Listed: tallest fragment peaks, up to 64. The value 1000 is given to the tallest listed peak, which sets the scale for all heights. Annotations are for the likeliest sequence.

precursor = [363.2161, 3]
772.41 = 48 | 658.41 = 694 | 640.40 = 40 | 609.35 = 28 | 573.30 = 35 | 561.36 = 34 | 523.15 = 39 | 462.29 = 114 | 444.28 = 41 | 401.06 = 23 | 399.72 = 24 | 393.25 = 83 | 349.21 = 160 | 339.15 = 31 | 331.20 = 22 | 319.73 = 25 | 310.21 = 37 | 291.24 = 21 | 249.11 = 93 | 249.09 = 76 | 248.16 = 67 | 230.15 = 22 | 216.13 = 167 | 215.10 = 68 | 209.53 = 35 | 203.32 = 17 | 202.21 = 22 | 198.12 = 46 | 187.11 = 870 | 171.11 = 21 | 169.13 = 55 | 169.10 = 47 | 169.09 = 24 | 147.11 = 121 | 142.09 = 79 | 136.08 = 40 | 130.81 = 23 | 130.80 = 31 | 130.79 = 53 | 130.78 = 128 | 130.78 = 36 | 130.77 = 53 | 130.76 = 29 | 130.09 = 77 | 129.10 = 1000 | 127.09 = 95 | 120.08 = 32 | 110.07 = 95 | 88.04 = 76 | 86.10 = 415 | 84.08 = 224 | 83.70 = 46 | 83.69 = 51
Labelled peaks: 84.08 -> imm K-NH3; 86.10 -> imm L/I; 88.04 -> a_1; 129.10 -> y_1-H2O; 130.09 -> y_1-NH3; 147.11 -> y_1; 187.11 -> a_2; 198.12 -> int SK-H2O; 215.10 -> b_2; 216.13 -> int SK; 230.15 -> y_2-H2O; 248.16 -> y_2; 310.21 -> int PVL; 331.20 -> y_3-H2O; 349.21 -> y_3; 444.28 -> y_4-H2O; 462.29 -> y_4; 561.36 -> y_5; 640.40 -> y_6-H2O; 658.41 -> y_6
What it could be:
#1 DVSKPVLTTK [0.99]
Modified residues: none
Molecular formula: C48H86N12O16
Share of listed intensity explained: 74%
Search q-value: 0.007
Taxon: Homo sapiens
Residues the ladder does not order: D1-V2, S3-K4

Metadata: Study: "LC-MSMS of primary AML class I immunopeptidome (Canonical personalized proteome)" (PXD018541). The analysed material came from Homo sapiens. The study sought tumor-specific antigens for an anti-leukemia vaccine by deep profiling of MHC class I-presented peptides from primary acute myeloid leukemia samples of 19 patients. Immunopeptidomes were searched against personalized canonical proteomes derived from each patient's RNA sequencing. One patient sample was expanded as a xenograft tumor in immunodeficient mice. Sample details: material: leukemic blasts; clinical group: acute myeloid leukemia; extract: MHC class I peptides. Was there a digestion step? No, the peptides were measured without protease treatment. Instrument = Q Exactive HF.